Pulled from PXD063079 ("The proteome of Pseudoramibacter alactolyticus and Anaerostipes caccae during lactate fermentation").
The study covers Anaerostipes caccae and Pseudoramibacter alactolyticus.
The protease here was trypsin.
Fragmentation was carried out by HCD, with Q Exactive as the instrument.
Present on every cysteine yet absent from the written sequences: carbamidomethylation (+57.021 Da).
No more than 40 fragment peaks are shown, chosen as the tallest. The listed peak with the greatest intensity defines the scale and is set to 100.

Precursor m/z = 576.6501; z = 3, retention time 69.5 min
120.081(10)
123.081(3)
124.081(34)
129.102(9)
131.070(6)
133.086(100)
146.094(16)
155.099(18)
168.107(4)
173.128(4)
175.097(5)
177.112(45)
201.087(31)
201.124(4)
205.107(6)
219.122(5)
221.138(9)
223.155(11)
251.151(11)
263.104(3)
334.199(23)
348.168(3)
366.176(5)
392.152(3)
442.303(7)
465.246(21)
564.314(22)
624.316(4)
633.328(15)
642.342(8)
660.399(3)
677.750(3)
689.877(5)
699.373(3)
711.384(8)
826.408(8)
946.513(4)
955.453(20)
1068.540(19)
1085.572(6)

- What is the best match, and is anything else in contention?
  HIDVVFDEIKSILEA
Reliability: 90%
Could also be: nothing close

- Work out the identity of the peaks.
  - immonium F, 120.081
- y2-H2O, 201.087
- a2, 223.155
- b2, 251.151
- b3-H2O, 348.168
- b3, 366.176
- int(IKSI), 442.303
- b4, 465.246
- b5, 564.314
- b11-H2O^2, 633.328
- b11^2, 642.342
- y6, 660.399
- b12-H2O^2, 689.877
- b6, 711.384
- b7, 826.408
- b8, 955.453
- b9, 1068.540

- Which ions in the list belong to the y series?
  y6.

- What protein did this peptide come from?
  Adenylate kinase (adk, B0MGV8, Anaerostipes caccae), residues 200 to 214.